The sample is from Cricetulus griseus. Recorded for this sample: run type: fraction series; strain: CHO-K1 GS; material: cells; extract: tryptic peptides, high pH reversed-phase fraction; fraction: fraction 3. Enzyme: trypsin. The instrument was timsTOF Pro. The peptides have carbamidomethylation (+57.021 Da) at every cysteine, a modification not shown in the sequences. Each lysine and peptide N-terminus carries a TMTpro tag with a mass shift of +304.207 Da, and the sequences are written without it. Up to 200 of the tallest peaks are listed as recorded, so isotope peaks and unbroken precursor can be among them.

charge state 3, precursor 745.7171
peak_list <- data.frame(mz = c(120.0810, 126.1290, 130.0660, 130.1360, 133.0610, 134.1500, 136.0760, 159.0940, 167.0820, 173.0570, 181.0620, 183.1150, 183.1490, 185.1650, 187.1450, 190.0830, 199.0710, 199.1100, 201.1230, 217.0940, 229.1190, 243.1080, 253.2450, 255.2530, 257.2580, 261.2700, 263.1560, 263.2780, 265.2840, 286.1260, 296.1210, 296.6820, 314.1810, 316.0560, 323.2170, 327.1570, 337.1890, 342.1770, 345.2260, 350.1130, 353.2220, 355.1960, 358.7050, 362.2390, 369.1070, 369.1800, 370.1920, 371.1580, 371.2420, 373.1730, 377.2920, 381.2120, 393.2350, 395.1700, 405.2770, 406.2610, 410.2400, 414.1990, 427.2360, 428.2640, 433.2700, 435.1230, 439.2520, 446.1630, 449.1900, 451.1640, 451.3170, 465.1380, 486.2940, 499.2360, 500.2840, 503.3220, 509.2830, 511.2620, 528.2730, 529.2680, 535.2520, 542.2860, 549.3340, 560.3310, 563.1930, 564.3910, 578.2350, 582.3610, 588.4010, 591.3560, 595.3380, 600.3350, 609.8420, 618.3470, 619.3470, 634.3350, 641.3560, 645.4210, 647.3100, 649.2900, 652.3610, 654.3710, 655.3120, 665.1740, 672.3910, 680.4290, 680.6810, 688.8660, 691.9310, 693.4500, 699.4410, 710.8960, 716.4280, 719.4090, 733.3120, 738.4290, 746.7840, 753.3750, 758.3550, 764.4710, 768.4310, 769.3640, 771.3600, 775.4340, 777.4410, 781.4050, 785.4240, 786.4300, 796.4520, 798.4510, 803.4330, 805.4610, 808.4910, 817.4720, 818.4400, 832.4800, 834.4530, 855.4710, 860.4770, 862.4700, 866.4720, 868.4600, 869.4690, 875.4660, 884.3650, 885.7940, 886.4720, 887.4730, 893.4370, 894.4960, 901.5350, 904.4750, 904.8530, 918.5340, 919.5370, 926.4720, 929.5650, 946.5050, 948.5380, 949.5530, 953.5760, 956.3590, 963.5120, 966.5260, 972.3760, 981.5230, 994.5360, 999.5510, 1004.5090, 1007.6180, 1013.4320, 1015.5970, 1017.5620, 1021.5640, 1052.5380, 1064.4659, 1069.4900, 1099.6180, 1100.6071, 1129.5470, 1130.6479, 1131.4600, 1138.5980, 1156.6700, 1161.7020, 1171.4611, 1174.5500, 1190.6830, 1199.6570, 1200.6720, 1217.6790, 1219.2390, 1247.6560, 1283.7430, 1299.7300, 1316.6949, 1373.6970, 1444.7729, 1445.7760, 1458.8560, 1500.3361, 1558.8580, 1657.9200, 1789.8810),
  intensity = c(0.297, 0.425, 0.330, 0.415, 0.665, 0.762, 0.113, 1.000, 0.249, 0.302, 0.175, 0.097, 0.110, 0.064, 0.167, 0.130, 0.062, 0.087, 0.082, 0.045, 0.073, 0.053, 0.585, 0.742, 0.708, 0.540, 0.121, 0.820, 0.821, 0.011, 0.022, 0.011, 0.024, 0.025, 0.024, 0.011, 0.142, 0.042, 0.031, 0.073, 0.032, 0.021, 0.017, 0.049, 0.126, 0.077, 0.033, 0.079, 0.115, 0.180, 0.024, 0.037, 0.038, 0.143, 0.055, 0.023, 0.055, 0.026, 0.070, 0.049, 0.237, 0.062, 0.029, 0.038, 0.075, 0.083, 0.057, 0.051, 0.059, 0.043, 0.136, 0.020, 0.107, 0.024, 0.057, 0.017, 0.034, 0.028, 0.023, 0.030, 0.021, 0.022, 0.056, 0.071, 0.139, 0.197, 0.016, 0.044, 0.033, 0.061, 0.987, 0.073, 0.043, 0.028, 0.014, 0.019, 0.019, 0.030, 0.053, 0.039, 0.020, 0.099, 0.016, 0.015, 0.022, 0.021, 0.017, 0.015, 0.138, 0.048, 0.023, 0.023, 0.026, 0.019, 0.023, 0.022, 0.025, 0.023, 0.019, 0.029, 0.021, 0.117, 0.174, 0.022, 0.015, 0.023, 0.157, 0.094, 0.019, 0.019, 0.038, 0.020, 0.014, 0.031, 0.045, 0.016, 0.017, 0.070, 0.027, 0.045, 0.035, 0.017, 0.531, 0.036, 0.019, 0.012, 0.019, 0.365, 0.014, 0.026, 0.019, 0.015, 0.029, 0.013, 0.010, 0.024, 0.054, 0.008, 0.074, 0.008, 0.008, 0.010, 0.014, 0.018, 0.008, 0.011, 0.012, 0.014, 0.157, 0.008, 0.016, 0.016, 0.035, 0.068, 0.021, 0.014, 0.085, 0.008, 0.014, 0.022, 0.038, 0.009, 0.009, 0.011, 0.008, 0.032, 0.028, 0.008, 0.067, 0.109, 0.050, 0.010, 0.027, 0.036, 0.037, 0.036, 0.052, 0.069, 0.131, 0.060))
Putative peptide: GAWPSTLLSVQNVIDCGN 99%
Mods: only the fixed ones | Explained intensity: 34% | Bond coverage: 13 of 17 | From protein: Cathepsin Z (ctsz, Q9EPP7) | Position in protein: 113-130 | Taxon: Cricetulus griseus | Specificity: one end was not made by the enzyme | Stretches of unproven order: P4-S5, V10-N12, G17-N18
Fragment annotation: 159.0940 = immonium W | 619.3470 = b3 | 134.1500 = reporter ion | 886.4720 = b6-H2O | 126.1290 = reporter ion | 130.1360 = reporter ion | 904.4750 = b6 | 173.0570 = y2-NH3 | 433.2700 = b2 | 591.3560 = a3 | 785.4240 = b5-H2O | 1017.5620 = b7 | 803.4330 = b5 | 1657.9200 = b13 | 190.0830 = y2 | 1130.6479 = b8 | 350.1130 = y3 | 1558.8580 = b12 | 578.2350 = y5 | 405.2770 = a2 | 465.1380 = y4 | 362.2390 = b1 | 342.1770 = internal-VQN | 887.4730 = b6-H2O isotope | 775.4340 = a5 | 1217.6790 = b9 | 786.4300 = b5-H2O isotope | 999.5510 = b7-H2O | 1199.6570 = b9-H2O